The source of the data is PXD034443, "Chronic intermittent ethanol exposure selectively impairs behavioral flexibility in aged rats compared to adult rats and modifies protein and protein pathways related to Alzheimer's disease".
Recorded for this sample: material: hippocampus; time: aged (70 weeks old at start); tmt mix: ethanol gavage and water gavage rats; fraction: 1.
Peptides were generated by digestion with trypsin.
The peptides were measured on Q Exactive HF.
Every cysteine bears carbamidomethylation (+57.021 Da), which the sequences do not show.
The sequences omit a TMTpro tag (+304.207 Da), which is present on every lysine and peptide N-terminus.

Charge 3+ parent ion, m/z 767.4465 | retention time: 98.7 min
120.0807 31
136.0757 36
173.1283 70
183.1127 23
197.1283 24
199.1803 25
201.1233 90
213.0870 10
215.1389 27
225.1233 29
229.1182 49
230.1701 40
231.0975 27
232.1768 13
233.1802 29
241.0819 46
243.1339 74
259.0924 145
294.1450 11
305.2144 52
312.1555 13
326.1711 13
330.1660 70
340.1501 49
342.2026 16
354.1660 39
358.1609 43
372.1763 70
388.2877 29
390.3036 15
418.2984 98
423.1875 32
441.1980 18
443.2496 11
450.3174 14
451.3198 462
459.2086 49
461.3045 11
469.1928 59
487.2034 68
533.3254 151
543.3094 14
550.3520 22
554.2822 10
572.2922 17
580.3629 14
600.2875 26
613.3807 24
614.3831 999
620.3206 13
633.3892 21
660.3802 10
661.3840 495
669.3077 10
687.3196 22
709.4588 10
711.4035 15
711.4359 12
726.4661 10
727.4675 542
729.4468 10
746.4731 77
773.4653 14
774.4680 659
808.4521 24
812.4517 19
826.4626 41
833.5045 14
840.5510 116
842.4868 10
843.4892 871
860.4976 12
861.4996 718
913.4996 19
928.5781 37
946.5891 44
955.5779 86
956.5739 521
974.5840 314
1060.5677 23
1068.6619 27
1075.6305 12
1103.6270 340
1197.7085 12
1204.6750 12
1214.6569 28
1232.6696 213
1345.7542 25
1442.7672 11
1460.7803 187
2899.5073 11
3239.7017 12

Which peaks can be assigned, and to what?
451.3198	y1 +K
614.3831	y2 +Y
727.4675	y3 +I
840.5510	y4 +I
955.5779	y5 +D
1068.6619	y6 +L
1197.7085	y7 +E
418.2984	b1 +I
533.3254	b2 +D
661.3840	b3 +Q
774.4680	b4 +I
861.4996	b5 +S
974.5840	b6 +I
1103.6270	b7 +E
1232.6696	b8 +E
1345.7542	b9 +L
1460.7803	b10 +D
709.4588	y3-H2O
843.4892	b5-H2O
956.5739	b6-H2O
1214.6569	b8-H2O
1442.7672	b10-H2O
390.3036	a1
633.3892	a3
746.4731	a4
833.5045	a5
946.5891	a6
1075.6305	a7
1204.6750	a8
173.1283	int IS-CO
183.1127	int IS-H2O
201.1233	int IS
215.1389	int IE-CO
225.1233	int IE-H2O
229.1182	int LD
231.0975	int EE-CO
241.0819	int EE-H2O
243.1339	int IE
259.0924	int EE
312.1555	int SIE-H2O
330.1660	int SIE
340.1501	int ELD-H2O
342.2026	int LDI
354.1660	int IEE-H2O
358.1609	int ELD
372.1763	int IEE
443.2496	int ISIE
459.2086	int SIEE
487.2034	int EELD
136.0757	imm. Y
305.2144	cleaved tag

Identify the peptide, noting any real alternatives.
IDQISIEELDIIYK
Confidence: very high